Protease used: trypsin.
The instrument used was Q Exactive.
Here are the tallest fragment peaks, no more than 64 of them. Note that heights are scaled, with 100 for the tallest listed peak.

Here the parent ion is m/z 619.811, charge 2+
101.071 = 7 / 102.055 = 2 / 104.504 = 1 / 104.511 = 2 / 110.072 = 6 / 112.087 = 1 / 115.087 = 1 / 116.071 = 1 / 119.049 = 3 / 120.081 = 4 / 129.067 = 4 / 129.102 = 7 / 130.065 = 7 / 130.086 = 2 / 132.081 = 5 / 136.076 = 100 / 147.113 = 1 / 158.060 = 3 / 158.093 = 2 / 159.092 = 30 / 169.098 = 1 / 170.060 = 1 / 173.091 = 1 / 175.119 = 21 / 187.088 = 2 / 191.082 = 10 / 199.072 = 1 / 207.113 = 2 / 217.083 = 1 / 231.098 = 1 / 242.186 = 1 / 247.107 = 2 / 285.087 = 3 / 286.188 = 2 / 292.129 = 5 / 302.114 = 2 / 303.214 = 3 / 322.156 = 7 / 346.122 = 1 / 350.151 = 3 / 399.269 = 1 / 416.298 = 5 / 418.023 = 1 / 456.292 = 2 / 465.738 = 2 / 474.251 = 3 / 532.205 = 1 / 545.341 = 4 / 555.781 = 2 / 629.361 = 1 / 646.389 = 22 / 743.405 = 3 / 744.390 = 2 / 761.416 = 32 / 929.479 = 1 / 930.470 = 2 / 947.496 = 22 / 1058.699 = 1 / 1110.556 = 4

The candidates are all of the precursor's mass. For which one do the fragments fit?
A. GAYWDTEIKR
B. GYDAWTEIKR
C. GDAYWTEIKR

Chosen: A (GAYWDTEIKR).

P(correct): 0.99
Fragment matches:
101.071,a_2
102.055,Imm-E
112.087,Imm-R-NH3
129.067,b_2
136.076,Imm-Y
158.093,y_1-NH3
159.092,Imm-W
175.119,y_1
199.072,internal DT-H2O
217.083,internal DT
231.098,internal TE
242.186,internal IK
286.188,y_2-NH3
292.129,b_3
302.114,internal WD
303.214,y_2
322.156,internal YW-CO
346.122,internal DTE
350.151,internal YW
399.269,y_3-NH3
416.298,y_3
465.738,y_7-NH3 2+
474.251,y_7 2+
532.205,internal WDTE
545.341,y_4
555.781,y_8 2+
629.361,y_5-NH3
646.389,y_5
743.405,y_6-H2O
744.390,y_6-NH3
761.416,y_6
929.479,y_7-H2O
930.470,y_7-NH3
947.496,y_7
1110.556,y_8